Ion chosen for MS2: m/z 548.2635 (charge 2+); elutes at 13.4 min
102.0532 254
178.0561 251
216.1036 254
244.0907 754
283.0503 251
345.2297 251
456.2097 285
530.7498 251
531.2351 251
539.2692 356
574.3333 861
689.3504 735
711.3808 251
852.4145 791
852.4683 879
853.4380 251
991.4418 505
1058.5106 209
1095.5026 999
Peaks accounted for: 1095.5026 is p, 574.3333 is y_5, 852.4145 is y_7, 244.0907 is b_2, 689.3504 is y_6, 102.0532 is imm(E)
Hits:
1. NEYDQTVAR	0.90
PTMs: none
Mass error: +12.0 ppm
Explained intensity: 51%
Cleavages seen: 3 of 8
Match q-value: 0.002
Neutral mass: 1094.512 Da
Residues the ladder does not order: N1-E2, Q5-R9

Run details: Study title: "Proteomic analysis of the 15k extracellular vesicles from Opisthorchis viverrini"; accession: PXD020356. The sample originates from Opisthorchis viverrini. Sample conditions: material: extracellular vesicles pelleting at 15,000 g (microvesicles); extract: EV cargo (luminal) proteins. The enzyme used for digestion was trypsin. What were the spectra measured on? TripleTOF 6600.